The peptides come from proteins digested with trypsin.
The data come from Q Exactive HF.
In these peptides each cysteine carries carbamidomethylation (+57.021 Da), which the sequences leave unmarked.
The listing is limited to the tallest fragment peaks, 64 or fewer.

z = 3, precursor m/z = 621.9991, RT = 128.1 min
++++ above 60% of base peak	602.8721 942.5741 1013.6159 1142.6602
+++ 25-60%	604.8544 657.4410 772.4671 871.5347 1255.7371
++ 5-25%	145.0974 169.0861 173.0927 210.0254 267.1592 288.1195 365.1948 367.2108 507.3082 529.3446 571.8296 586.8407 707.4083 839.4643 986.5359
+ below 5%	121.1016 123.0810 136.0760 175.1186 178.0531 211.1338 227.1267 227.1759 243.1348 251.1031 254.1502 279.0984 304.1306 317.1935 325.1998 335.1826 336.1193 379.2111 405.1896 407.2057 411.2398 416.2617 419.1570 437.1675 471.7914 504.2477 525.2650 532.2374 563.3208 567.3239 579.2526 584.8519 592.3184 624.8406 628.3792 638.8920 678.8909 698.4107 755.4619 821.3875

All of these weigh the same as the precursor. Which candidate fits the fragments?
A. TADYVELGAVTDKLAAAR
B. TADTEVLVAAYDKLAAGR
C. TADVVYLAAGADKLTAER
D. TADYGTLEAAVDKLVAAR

Option D, TADYGTLEAAVDKLVAAR. Matched b and y ions: 5 for A, 3 for B, 3 for C and 19 for D.

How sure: 0.99
Annotated peaks:
Imm-Y: 136.0760
a2: 145.0974
b2: 173.0927
y1: 175.1186
internal-LE: 243.1348
internal-DY-CO: 251.1031
internal-DY: 279.0984
b3: 288.1195
y3: 317.1935
internal-DYG: 336.1193
y4: 416.2617
internal-DYGT: 437.1675
y9^2+: 471.7914
y10^2+: 507.3082
y5: 529.3446
y11-NH3^2+: 563.3208
y11^2+: 571.8296
y12^2+: 628.3792
y6: 657.4410
y13^2+: 678.8909
y14^2+: 707.4083
y7: 772.4671
y8: 871.5347
y9: 942.5741
y10: 1013.6159
y11: 1142.6602
y12: 1255.7371